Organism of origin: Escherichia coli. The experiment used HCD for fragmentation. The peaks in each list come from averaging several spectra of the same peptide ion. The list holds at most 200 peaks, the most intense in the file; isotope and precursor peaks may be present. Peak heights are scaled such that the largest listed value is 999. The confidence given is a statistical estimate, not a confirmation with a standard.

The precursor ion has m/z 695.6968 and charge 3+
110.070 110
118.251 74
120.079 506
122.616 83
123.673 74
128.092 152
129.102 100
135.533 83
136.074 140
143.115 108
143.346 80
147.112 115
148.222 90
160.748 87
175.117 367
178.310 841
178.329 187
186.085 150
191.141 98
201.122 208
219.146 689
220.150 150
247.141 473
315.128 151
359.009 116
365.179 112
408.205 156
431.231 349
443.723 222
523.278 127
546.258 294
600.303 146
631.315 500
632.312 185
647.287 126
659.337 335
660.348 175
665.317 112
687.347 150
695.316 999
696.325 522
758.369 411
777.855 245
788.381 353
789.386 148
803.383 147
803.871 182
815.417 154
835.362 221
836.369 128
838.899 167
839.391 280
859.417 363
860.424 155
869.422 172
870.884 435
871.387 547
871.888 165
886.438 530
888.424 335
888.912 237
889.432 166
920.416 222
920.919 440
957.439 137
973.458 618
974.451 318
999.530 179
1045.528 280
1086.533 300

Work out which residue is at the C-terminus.
Arginine [R].

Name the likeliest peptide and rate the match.
VLM(ox)QAQQALLNAEIDQQR, confident

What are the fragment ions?
y1 (175.12), y3 (431.23), y4 (546.26), y5 (659.34), y6 (788.38), y7 (859.42), y8 (973.46), y9 (1086.53), y10 2+ (600.30), b6 (687.35), b7 (815.42), b8 (886.44), b9 (999.53), b8-NH3 (869.42), int(NAE) (315.13), y5 isotope (660.35), y6 isotope (789.39), y7 isotope (860.42), y8 isotope (974.45)

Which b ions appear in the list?
b6, b7, b8 and b9.

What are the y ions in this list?
y1, y3, y4, y5, y6, y7, y8, y9 and y10.

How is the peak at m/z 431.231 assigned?
mz=431.231; ion=y3; description=the last 3 residues (QQR), charge 1+